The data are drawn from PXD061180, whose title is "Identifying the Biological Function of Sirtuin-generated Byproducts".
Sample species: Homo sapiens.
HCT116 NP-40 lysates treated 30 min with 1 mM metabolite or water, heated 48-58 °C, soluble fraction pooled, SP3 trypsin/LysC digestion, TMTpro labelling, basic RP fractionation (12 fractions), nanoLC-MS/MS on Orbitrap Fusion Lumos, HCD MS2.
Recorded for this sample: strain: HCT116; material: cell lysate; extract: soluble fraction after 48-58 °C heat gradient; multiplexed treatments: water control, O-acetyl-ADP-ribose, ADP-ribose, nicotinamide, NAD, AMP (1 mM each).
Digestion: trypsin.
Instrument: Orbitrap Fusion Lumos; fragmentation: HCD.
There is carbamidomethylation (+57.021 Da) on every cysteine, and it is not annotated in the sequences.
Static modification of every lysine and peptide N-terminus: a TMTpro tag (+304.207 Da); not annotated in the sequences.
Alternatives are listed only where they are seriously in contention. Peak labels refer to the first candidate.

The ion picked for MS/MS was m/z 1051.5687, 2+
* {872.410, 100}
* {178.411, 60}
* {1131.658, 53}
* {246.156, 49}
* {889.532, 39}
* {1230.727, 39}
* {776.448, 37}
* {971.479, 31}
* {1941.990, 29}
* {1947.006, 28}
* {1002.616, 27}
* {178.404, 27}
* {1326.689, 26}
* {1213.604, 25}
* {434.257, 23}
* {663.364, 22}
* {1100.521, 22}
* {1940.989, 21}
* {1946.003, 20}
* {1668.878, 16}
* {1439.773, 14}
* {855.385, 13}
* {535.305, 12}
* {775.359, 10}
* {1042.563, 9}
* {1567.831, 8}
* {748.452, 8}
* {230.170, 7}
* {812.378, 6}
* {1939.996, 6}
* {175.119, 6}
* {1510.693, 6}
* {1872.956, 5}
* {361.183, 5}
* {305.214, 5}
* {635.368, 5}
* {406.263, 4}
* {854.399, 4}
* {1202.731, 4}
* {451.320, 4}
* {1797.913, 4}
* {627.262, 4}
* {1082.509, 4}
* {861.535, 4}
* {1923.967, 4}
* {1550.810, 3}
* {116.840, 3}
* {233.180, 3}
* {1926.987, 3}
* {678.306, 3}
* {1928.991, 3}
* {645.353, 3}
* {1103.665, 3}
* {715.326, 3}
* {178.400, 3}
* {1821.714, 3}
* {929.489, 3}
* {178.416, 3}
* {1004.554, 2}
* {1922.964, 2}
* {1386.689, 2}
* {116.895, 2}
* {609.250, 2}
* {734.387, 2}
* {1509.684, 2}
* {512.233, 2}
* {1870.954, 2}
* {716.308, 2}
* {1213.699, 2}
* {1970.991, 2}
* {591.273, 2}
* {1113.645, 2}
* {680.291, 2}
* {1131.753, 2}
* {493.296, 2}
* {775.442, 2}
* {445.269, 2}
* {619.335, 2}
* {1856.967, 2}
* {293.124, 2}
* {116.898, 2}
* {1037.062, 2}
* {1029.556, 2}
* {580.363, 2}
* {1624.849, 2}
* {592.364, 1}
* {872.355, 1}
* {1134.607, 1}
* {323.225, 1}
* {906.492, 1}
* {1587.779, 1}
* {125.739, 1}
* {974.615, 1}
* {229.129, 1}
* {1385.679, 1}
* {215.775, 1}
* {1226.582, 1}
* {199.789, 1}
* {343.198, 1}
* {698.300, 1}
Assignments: y8 (872.410), b7 (1131.658), y2 (246.156), b5 (889.532), b8 (1230.727), b4 (776.448), y9 (971.479), b6 (1002.616), y12 (1326.689), y11 (1213.604), b1 (434.257), b3 (663.364), y10 (1100.521), y15 (1668.878), y13 (1439.773), y8-NH3 (855.385), b2 (535.305), y7 (775.359), precursor-H2O++ (1042.563), y14 (1567.831), a4 (748.452), y1 (175.119), y3 (361.183), cleaved tag (305.214), a3 (635.368), a1 (406.263), y8-H2O (854.399), a8 (1202.731), internal-PPSTED (627.262), y10-H2O (1082.509), a5 (861.535), y14-NH3 (1550.810), y6 (678.306), b3-H2O (645.353), a7 (1103.665), internal-PPSTE (512.233), b8-NH3 (1213.699), y5 (591.273), b7-H2O (1113.645), b14 (1856.967), a6 (974.615), y2-NH3 (229.129), internal-TQL (343.198)
Sequence: ETQLLLEVPPSTEDAR 99%
Theoretical neutral mass: 2101.1228 Da
Error: +0.0 ppm
Share of listed intensity explained: 68%
Backbone bonds with an ion: 14 of 15
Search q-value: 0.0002
Species: Homo sapiens
Order not fixed by the main ion series: T12-E13